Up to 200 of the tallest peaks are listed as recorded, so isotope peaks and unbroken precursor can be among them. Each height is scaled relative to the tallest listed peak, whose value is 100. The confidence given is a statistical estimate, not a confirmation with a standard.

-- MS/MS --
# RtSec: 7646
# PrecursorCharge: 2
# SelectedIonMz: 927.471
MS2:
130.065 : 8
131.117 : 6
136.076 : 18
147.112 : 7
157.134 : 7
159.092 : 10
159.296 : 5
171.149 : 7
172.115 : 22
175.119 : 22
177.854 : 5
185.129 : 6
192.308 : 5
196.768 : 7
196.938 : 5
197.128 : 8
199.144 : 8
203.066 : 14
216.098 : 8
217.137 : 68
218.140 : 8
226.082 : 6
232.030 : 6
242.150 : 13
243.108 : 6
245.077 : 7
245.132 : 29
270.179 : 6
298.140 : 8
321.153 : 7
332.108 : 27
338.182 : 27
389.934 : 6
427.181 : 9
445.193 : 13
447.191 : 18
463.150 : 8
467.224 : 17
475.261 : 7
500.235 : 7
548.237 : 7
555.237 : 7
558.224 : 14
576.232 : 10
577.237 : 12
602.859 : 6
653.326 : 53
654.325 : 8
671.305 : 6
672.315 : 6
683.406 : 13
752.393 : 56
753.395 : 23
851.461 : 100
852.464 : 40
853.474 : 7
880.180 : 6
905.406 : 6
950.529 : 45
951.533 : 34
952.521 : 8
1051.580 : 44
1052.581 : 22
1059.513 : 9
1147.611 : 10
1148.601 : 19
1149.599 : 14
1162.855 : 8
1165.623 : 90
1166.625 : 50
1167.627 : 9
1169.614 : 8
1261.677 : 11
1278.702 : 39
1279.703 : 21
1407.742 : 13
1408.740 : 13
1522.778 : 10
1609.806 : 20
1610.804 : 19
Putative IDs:
1) MLSDELNTVVVSVEYR (99%)
Mods: none
From protein: Tumor necrosis factor ligand superfamily member 10 (A0A8C4H9Z6)
Position in protein: 138-153
Organism: Dicentrarchus labrax
Residues whose order the peaks leave open: M1-L2, S12-V13
Marked peaks: 851.461 (y(7)+) | 1165.623 (y(10)+) | 217.137 (a(2)+) | 752.393 (y(6)+) | 653.326 (y(5)+) | 1166.625 (y(10)+ M+1) | 950.529 (y(8)+) | 1051.580 (y(9)+) | 852.464 (y(7)+ M+1) | 1278.702 (y(11)+) | 951.533 (y(8)+ M+1) | 245.132 (b(2)+) | 338.182 (y(2)+) | 332.108 (SDE internal) | 753.395 (y(6)+ M+1) | 175.119 (y(1)+) | 1052.581 (y(9)+ M+1) | 1279.703 (y(11)+ M+1) | 1609.806 (y(14)+) | 1610.804 (y(14)+ M+1) | 1148.601 (y(10)-NH3+) | 447.191 (b(4)+) | 136.076 (imm. Y) | 467.224 (y(3)+) | 203.066 (SD internal) | 1149.599 (y(10)-NH3+ M+1) | 558.224 (b(5)-H2O+) | 445.193 (LSDE internal) | 1407.742 (y(12)+) | 1408.740 (y(12)+ M+1) | 1261.677 (y(11)-NH3+) | 1522.778 (y(13)+) | 1147.611 (y(10)-H2O+) | 576.232 (b(5)+) | 1167.627 (y(10)+ M+2) | 654.325 (y(5)+ M+1) | 216.098 (NT internal) | 199.144 (VV internal) | 218.140 (a(2)+ M+1) | 853.474 (y(7)+ M+2) | 245.077 (DE internal) | 321.153 (y(2)-NH3+) | 171.149 (VV-CO internal) | 548.237 (a(5)+) | 671.305 (b(6)-H2O+)

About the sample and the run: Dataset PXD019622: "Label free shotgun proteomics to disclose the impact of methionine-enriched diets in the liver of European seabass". Sample: Dicentrarchus labrax. Recorded for this sample: material: liver; time: 85 days of feeding. Proteins were proteolysed with trypsin. Mass spectrometer: Q Exactive.